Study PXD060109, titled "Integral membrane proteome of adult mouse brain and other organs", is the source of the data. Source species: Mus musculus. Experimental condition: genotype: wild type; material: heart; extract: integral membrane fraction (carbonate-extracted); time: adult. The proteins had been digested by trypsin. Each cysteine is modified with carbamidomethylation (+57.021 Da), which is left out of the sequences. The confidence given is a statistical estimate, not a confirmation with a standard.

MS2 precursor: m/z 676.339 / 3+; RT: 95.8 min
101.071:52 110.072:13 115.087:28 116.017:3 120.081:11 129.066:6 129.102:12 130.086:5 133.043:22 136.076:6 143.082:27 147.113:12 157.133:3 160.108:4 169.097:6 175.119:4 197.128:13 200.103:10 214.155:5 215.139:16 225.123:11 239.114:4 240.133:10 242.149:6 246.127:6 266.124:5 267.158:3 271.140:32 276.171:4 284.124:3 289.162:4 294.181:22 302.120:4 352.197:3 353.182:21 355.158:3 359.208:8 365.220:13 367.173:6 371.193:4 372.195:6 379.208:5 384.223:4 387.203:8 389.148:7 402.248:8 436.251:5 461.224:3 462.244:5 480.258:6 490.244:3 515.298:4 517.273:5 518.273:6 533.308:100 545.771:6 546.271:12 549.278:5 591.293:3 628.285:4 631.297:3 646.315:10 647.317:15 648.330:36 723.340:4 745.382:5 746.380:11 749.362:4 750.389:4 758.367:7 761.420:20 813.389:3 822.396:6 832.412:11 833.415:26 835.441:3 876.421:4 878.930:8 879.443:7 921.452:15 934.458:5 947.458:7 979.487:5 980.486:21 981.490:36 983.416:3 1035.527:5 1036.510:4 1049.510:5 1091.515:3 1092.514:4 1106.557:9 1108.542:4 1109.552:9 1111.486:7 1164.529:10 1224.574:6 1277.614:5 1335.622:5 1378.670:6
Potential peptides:
1) AAQIGAHTLS[Formyl]GACLDPAAFK | good
Theoretical neutral mass: 2025.9942 Da
Matched intensity: 63%
Observed mass: 2025.995 Da
Order taken from the database: G5-A6
Fragment assignments: Q immonium 101.07 | H immonium 110.07 | a2 115.09 | F immonium 120.08 | internal-GA 129.07 | y1-18 129.10 | y1-17 130.09 | C(cam) immonium 133.04 | b2 143.08 | y1 147.11 | internal-PA 169.10 | internal-TL-18 197.13 | internal-AQ 200.10 | internal-QI-28 214.16 | internal-TL 215.14 | internal-HT 239.11 | internal-PAA 240.13 | internal-QI 242.15 | internal-GAH 266.12 | y5^2+ 267.16 | b3 271.14 | y2-18 276.17 | internal-DPA 284.12 | y2 294.18 | internal-HTL 352.20 | y3 365.22 | internal-GAHT 367.17 | internal-IGAH 379.21 | b4 384.22 | internal-PAAF 387.20 | internal-CLD 389.15 | y4 436.25 | y8^2+ 461.22 | y5 533.31 | y6 648.33 | y14-18^2+ 749.36 | b8 750.39 | y14^2+ 758.37 | y7 761.42 | y16-18^2+ 813.39 | y16^2+ 822.40 | y17^2+ 878.93 | y8 921.45 | y18-17^2+ 934.46 | b11 1035.53 | y10 1049.51 | b12 1106.56 | y11 1164.53 | y12 1277.61 | y13 1378.67